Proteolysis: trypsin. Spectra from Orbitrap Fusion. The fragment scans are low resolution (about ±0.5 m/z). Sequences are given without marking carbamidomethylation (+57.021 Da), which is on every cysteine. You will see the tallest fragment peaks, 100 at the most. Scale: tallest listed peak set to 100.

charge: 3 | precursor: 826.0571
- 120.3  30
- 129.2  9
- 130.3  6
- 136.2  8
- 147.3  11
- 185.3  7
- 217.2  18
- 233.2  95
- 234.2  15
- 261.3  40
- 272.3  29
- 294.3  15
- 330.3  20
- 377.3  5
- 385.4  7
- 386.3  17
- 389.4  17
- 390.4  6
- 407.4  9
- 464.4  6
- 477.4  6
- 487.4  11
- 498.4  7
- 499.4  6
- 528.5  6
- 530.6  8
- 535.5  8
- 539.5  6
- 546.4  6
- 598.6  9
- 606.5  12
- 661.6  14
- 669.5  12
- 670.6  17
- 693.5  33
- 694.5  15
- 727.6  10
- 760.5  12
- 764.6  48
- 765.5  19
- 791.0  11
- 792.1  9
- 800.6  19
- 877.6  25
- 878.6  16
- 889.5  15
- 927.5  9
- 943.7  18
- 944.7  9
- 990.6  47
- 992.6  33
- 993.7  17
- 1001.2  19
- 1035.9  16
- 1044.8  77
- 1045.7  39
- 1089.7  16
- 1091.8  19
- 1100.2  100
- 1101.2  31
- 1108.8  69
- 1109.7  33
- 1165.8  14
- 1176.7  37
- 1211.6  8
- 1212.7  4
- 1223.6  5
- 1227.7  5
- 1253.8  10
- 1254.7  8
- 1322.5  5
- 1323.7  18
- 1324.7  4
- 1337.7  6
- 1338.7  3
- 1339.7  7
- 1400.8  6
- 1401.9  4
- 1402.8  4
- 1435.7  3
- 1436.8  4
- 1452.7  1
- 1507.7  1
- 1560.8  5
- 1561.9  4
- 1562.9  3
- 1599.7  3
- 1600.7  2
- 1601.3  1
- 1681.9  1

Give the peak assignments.
233.2 → a2
1044.8 → y18 2+
1108.8 → y19 2+
764.6 → y7
261.3 → b2
992.6 → y9
693.5 → y6
120.3 → immonium F
877.6 → y8
765.5 → y7 13C
1001.2 → y17 2+
800.6 → b13 2+
943.7 → y16 2+
993.7 → y9 13C
389.4 → b3
878.6 → y8 13C
1035.9 → b18 2+ or y18-H2O 2+
694.5 → y6 13C
294.3 → y2
1165.8 → b20 2+
669.5 → b11 2+
606.5 → y5
147.3 → y1
1253.8 → y11
129.2 → y1-H2O
407.4 → y3
535.5 → y4
1254.7 → y11 13C
1337.7 → b11
1400.8 → y12
1223.6 → b10
1560.8 → y13
1401.9 → y12 13C
1561.9 → y13 13C
1338.7 → b11 13C
1599.7 → b13
1600.7 → b13 13C

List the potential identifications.
#1 FLQSDSTHCFNFDLASAQLFK - 99%

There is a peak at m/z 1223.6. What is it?
m/z: 1223.6 | Ion: b10 | Description: the first 10 residues (FLQSDSTHCF), charge 1+

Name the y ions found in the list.
y1, y2, y3, y4, y5, y6, y7, y8, y9, y11, y12, y13, y16, y17, y18 and y19.

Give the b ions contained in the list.
b2, b3, b10, b11, b13 and b20.